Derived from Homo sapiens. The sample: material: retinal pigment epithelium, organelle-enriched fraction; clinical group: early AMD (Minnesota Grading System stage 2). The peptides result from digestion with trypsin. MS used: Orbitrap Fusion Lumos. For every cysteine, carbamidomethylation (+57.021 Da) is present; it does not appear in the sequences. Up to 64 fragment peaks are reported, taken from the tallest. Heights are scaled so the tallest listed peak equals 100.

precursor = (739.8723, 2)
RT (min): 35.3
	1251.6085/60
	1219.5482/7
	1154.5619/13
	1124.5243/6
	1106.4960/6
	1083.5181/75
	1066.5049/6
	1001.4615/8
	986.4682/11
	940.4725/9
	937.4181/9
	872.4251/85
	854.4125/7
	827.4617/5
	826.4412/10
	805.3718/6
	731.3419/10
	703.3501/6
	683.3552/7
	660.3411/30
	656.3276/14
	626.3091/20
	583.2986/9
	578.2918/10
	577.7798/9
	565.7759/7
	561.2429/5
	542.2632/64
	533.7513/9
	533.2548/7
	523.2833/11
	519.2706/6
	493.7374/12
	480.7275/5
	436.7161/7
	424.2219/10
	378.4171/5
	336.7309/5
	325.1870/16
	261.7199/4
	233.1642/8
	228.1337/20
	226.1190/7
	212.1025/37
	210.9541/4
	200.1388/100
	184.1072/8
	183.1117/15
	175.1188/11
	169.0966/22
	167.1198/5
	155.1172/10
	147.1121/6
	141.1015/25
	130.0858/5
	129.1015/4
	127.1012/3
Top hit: NLPAPNPDHVGGYK - 0.99
Mods: none; Molecular formula: C66H99N19O20; Cleavages seen: 9 of 13; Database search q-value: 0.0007; From protein: Electrogenic aspartate/glutamate antiporter SLC25A13, mitochondrial (SLC25A13, Q9UJS0); Protein positions: 628-641; Organism: Homo sapiens; Order not shown by the fragments: N1-L2, P7-D8, G11-Y13
Assigned peaks: y1 (147.1121) | y4 (424.2219) | y5 (523.2833) | y6 (660.3411) | y8 (872.4251) | y8^2 (436.7161) | y9 (986.4682) | y9^2 (493.7374) | y10 (1083.5181) | y10^2 (542.2632) | y11 (1154.5619) | y11^2 (577.7798) | y12 (1251.6085) | y12^2 (626.3091) | b2 (228.1337) | b3 (325.1870) | y1-18 (129.1015) | y1-17 (130.0858) | y8-18 (854.4125) | y10-18^2 (533.2548) | y10-17^2 (533.7513) | a2 (200.1388) | int. PA-28 (141.1015) | int. PA (169.0966) | int. PN-28 (184.1072) | int. PN (212.1025) | int. PNPDH (561.2429)